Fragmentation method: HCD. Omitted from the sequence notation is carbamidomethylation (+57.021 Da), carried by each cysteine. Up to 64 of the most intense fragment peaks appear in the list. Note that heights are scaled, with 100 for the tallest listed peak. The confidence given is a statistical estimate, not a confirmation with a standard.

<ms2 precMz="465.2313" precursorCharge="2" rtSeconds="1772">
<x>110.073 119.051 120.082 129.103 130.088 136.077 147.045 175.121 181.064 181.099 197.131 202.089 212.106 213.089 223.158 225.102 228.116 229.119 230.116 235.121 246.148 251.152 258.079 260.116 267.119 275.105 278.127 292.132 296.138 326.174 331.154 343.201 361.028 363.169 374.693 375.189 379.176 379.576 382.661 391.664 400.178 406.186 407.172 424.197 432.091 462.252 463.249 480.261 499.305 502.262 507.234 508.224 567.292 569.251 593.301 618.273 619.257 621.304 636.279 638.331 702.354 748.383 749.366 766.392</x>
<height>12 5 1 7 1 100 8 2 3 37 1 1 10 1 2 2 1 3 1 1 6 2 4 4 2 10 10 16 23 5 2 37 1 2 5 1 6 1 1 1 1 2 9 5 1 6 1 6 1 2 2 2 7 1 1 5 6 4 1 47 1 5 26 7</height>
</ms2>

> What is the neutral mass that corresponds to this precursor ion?
The calculation (m/z − 1.00728) × 2 returns 928.448 Da.

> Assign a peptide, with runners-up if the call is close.
YQASHPNL (high)

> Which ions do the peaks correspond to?
110.073 is imm(H), 136.077 is imm(Y), 212.106 is int(PN), 225.102 is int(SH), 229.119 is y2-NH3, 235.121 is int(HP), 246.148 is y2, 275.105 is b2-NH3, 278.127 is int(ASH-H2O), 292.132 is b2, 296.138 is int(ASH), 326.174 is y3-NH3, 343.201 is y3, 363.169 is b3, 374.693 is y7-H2O 2+, 375.189 is y7-NH3 2+, 424.197 is int(QASH), 462.252 is y4-H2O, 480.261 is y4, 567.292 is y5, 569.251 is b5-H2O, 621.304 is y6-NH3, 638.331 is y6, 748.383 is y7-H2O, 749.366 is y7-NH3, 766.392 is y7

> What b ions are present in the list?
b2 and b3.

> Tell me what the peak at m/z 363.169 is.
The ion at m/z 363.169 is b3, corresponding to the first 3 residues (YQA), charge 1+.

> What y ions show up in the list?
y2, y3, y4, y5, y6 and y7.

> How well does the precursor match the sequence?
We calculate m/z 465.2274, so the error is +8.3 ppm.